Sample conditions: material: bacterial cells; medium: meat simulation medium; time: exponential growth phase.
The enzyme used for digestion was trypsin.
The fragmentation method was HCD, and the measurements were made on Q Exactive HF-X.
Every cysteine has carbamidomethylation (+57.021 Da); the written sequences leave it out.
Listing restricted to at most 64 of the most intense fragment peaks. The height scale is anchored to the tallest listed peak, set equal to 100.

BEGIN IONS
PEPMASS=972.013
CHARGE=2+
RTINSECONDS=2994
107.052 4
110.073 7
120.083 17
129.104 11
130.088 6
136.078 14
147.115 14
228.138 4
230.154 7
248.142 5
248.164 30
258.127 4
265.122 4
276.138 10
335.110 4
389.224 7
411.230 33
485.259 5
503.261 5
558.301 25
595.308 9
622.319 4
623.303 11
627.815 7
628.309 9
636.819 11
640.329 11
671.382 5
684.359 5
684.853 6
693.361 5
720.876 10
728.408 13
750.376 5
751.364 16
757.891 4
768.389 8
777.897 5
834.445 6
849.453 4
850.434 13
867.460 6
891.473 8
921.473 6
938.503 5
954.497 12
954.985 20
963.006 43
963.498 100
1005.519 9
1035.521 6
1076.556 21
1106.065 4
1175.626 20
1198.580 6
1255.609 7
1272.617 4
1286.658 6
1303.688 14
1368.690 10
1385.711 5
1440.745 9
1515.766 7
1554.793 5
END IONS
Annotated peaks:
y1 +K	147.12
y2 +T	248.16
y3 +Y	411.23
y4 +F	558.30
y5 +L	671.38
y6 +G	728.41
y7 +Y	891.47
y8 +N	1005.52
y9 +A	1076.56
y10 +V	1175.63
y11 +Q	1303.69
y12 +H	1440.75
y12++	720.88
y13 +N	1554.79
y13++	777.90
y14++ +L	834.45
b2 +QF	276.14
b3 +L	389.22
b5 +NH	640.33
b6 +Q	768.39
b7 +V	867.46
b8 +A	938.50
b11++ +NYG	636.82
b12 +L	1385.71
b12++	693.36
y1-H2O	129.10
y1-NH3	130.09
y2-H2O	230.15
y11-NH3	1286.66
b2-H2O	258.13
b4-H2O	485.26
b5-H2O	622.32
b5-NH3	623.30
b6-H2O	750.38
b6-NH3	751.36
b7-H2O	849.45
b7-NH3	850.43
b8-NH3	921.47
b9-NH3	1035.52
b10-NH3	1198.58
b11-NH3	1255.61
b11-H2O++	627.82
b11-NH3++	628.31
b12-NH3	1368.69
b12-H2O++	684.36
b12-NH3++	684.85
b13-NH3	1515.77
b13-H2O++	757.89
a2	248.14
precursor-H2O++	963.01
precursor-NH3++	963.50
internal-LN	228.14
internal-YT	265.12
immonium H	110.07
immonium F	120.08
immonium Y	136.08
Top candidate: QFLNHQVANYGLFYTK (confidence 0.99)
Mods: none | Elemental formula: C92H131N23O24 | Explained intensity: 91% | Observed mass: 1942.011 Da | Order taken from the database: Q1-F2